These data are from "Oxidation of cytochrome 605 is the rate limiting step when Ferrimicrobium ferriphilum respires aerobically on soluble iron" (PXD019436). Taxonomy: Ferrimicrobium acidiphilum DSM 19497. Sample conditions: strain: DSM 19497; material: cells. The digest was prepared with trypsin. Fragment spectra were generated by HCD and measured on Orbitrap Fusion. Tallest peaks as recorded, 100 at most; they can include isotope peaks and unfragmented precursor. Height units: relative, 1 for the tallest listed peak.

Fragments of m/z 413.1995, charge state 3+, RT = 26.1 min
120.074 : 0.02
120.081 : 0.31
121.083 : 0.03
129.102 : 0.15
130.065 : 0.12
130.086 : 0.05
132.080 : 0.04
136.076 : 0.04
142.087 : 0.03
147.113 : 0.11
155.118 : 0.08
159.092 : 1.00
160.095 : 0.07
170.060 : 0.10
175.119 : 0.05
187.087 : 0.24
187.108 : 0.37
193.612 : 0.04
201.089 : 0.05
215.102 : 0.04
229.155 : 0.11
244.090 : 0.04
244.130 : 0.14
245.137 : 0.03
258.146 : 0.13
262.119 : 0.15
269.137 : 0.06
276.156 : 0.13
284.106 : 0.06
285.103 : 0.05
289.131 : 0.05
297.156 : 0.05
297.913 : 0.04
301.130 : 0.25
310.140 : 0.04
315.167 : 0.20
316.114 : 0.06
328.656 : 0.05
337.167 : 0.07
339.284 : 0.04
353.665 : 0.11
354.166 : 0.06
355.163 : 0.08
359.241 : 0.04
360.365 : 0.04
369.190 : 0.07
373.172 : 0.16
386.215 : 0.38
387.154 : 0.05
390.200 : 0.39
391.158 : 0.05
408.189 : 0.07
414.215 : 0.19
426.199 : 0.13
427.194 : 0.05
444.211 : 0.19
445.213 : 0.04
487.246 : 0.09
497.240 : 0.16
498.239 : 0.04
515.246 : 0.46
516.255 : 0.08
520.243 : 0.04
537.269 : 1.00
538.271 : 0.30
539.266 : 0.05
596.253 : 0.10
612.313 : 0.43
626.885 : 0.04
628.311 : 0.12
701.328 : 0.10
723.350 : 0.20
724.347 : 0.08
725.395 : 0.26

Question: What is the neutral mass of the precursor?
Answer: With 1.00728 as the proton mass, (m/z − 1.00728) × 3 = 1236.577 Da.

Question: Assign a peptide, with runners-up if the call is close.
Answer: KDAEAWFNEK, near certain, 99%

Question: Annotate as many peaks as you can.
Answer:
120.08 → imm F
121.08 → imm F iso1
129.10 → y1-H2O
130.09 → y1-NH3
147.11 → y1
159.09 → imm W
160.10 → imm W iso1
187.09 → y3-NH3(2+)
201.09 → internal AE
244.13 → b2
258.15 → y2-H2O
262.12 → internal FN
269.14 → y4(2+)
276.16 → y2
297.16 → b3-H2O
315.17 → b3
316.11 → internal DAE
353.67 → y5-NH3(2+)
354.17 → y5-NH3(2+) iso1
373.17 → y3-NH3
387.15 → internal DAEA
390.20 → y3
426.20 → b4-H2O
444.21 → b4
445.21 → b4 iso1
497.24 → b5-H2O
498.24 → b5-H2O iso1
515.25 → b5
520.24 → y4-NH3
537.27 → y4
538.27 → y4 iso1
701.33 → b6
723.35 → y5
724.35 → y5 iso1

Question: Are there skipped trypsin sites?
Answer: The peptide has 1, after K1.